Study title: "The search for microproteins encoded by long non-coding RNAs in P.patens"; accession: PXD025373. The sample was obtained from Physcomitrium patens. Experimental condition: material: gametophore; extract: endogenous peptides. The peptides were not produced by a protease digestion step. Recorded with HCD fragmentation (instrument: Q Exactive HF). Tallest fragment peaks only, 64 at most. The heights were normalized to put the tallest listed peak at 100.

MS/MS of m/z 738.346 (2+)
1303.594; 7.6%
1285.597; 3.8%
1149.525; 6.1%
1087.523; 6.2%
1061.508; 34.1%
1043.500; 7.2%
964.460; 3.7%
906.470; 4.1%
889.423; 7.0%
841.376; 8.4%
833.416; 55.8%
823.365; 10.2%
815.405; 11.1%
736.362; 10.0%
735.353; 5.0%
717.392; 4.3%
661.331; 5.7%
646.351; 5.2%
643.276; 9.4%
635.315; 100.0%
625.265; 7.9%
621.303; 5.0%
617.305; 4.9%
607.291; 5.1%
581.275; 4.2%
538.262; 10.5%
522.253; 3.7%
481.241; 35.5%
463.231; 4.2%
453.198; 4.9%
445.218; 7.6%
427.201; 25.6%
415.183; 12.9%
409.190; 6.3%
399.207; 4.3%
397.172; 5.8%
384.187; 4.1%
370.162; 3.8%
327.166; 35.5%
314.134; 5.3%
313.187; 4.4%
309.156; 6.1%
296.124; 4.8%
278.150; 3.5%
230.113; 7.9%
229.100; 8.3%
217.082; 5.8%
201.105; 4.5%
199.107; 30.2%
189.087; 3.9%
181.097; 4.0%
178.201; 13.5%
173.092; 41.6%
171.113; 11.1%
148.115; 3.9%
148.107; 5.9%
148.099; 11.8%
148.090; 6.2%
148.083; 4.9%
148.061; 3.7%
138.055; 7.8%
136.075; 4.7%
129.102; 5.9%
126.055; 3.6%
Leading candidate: DTPTPMPTPGPGPGPG
Confidence: 99%
Mods: none; Formula: C64H98N16O22S; Intensity explained: 77%; Bonds covered: 13 of 15; From protein: Uncharacterized protein (LOC112275091, A0A2K1IN77); Taxon: Physcomitrium patens; Measured neutral mass: 1474.677 Da; Order not fixed by the main ion series: D1-T2, P15-G16
Ions assigned: 173.092 y2; 230.113 y3; 327.166 y4; 384.187 y5; 481.241 y6; 538.262 y7; 635.315 y8; 736.362 y9; 833.416 y10; 964.460 y11; 1061.508 y12; 217.082 b2; 314.134 b3; 415.183 b4; 643.276 b6; 841.376 b8; 1149.525 b12; 1303.594 b14; 309.156 y4-H2O; 815.405 y10-H2O; 1043.500 y12-H2O; 296.124 b3-H2O; 397.172 b4-H2O; 625.265 b6-H2O; 823.365 b8-H2O; 1285.597 b14-H2O; 189.087 a2; 171.113 int TP-CO; 181.097 int TP-H2O; 199.107 int TP; 201.105 int PM-CO; 229.100 int PM; 427.201 int PTPM; 463.231 int PGPGPG; 581.275 int PMPTPG